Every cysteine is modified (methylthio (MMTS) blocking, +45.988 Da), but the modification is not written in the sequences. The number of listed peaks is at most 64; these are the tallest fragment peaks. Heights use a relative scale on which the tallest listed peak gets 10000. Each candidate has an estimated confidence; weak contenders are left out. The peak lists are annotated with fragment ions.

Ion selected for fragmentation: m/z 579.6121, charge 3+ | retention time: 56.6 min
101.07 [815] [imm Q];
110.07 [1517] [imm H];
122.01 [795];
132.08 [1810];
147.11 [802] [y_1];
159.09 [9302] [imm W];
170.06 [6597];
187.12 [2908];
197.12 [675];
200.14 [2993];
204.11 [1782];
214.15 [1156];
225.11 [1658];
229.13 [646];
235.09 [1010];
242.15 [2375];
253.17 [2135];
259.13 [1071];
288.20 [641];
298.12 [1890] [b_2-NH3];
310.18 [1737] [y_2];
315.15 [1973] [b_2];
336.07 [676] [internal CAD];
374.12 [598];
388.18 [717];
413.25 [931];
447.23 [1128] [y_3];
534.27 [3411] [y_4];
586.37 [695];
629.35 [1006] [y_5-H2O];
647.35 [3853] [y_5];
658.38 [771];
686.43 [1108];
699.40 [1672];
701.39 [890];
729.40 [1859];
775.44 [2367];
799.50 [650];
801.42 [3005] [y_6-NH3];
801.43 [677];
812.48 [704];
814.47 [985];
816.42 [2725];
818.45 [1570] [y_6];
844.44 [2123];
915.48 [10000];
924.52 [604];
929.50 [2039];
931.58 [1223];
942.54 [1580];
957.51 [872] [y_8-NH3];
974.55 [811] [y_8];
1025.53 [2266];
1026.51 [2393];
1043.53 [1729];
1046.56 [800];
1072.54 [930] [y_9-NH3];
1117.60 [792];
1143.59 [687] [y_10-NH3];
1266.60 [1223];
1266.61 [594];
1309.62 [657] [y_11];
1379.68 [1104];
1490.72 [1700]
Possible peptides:
* WQICADGVK[+43.0058]LSHYK (85%)
Modified residues: carbamylation on K9
Calculated monoisotopic mass: 1735.8174 Da
Measured neutral mass: 1735.814 Da

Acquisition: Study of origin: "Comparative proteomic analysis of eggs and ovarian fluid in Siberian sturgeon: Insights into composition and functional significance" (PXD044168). Taxonomy: Acipenser baerii. Proteolysis was carried out with trypsin. MS used: Orbitrap Exploris 480.